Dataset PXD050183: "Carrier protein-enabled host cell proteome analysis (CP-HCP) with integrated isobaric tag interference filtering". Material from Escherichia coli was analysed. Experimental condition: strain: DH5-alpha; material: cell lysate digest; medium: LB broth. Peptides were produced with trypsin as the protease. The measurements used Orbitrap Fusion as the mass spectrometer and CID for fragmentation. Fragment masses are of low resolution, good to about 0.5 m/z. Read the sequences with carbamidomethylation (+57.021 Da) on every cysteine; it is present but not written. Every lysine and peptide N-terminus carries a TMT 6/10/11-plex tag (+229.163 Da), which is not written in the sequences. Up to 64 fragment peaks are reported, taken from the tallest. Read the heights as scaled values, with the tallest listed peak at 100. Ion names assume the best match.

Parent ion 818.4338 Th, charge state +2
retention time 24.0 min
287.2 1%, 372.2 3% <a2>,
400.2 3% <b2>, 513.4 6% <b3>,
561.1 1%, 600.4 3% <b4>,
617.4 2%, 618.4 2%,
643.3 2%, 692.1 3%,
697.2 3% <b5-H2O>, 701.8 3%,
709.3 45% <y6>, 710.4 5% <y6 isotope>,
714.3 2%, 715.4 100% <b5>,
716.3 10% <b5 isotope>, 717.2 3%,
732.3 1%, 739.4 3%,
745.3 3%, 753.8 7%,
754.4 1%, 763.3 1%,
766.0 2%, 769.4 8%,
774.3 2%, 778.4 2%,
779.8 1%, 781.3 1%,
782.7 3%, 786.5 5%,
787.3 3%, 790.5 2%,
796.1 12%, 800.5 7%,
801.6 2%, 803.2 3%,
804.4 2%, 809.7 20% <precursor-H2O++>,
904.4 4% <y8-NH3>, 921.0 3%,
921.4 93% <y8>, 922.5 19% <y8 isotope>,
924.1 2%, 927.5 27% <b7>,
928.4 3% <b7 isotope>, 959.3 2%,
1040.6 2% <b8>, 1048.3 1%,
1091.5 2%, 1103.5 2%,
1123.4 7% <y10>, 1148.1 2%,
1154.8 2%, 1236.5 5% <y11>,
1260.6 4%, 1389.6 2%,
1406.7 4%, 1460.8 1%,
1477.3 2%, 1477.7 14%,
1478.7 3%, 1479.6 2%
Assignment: GLISDPDLNGSYR
Reliability: 99%
Mods: only the fixed ones
Calculated mass: 1634.8467 Da
Bond coverage: 6 of 12
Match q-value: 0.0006
Source protein: Phospho-2-dehydro-3-deoxyheptonate aldolase, Trp-sensitive (aroH, Q8X5W4)
Organism: Escherichia coli
Precursor neutral mass: 1634.853 Da